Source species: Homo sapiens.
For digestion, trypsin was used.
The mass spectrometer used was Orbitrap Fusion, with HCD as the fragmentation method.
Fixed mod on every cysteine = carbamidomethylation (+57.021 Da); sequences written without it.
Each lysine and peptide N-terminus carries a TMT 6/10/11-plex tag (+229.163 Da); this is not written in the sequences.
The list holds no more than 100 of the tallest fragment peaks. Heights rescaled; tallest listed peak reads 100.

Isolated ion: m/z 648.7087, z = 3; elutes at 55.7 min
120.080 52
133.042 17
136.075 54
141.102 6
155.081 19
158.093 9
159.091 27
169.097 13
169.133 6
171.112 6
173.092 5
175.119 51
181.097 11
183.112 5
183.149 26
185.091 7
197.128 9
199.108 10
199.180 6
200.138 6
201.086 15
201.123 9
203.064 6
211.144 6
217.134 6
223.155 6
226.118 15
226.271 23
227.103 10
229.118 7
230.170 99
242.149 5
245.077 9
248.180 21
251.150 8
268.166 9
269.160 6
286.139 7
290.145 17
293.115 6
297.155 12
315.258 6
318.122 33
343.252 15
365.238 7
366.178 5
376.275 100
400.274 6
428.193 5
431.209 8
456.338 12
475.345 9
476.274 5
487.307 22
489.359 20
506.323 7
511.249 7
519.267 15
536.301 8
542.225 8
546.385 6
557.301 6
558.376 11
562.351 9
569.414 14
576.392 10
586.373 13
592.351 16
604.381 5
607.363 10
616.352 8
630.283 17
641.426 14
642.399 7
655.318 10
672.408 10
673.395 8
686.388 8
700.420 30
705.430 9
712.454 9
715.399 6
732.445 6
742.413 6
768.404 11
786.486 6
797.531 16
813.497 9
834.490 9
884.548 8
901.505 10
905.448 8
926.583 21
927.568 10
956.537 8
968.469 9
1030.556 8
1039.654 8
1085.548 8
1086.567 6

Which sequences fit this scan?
{"LIILDEIHLLHDDR": 0.99}

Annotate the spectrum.
158.093: y1-NH3
175.119: y1
230.170: cleaved tag
290.145: y2
315.258: a1
343.252: b1
456.338: b2
542.225: y4
569.414: b3
655.318: y5
768.404: y6
797.531: b5
905.448: y7
926.583: b6
1039.654: b7